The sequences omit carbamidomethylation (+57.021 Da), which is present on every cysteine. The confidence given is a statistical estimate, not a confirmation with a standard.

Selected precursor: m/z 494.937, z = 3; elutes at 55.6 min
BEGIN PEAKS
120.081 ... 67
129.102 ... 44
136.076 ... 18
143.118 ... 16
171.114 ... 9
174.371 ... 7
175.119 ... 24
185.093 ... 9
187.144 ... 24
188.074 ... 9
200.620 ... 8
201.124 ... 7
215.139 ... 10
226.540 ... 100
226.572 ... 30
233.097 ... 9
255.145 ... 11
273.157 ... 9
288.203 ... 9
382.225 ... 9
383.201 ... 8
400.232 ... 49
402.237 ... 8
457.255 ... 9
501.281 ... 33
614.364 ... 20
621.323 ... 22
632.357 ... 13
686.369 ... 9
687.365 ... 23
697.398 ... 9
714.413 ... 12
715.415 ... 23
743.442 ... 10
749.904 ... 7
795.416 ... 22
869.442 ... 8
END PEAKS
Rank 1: KYESLFTLTPQR (0.99)
PTMs: none; Molecular formula: C68H107N17O20; Monoisotopic mass: 1481.7878 Da; Share of listed intensity explained: 46%; Cleavages seen: 6 of 11; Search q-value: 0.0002; Measured neutral mass: 1481.789 Da; Order not fixed by the main ion series: K1-L5, P10-Q11
Assignments: 120.081 -> imm(F); 400.232 -> y3; 501.281 -> y4; 187.144 -> internal-TL-CO; 175.119 -> y1; 715.415 -> y6; 621.323 -> b5; 614.364 -> y5; 136.076 -> imm(Y); 215.139 -> internal-TL; 697.398 -> y6-H2O; 869.442 -> b7; 200.620 -> y3(2+); 383.201 -> y3-NH3; 201.124 -> internal-SL

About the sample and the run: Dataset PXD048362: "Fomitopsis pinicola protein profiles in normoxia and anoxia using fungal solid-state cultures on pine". The sample was obtained from Fomitopsis pinicola. Protease used: trypsin. Instrument | Orbitrap Exploris 480.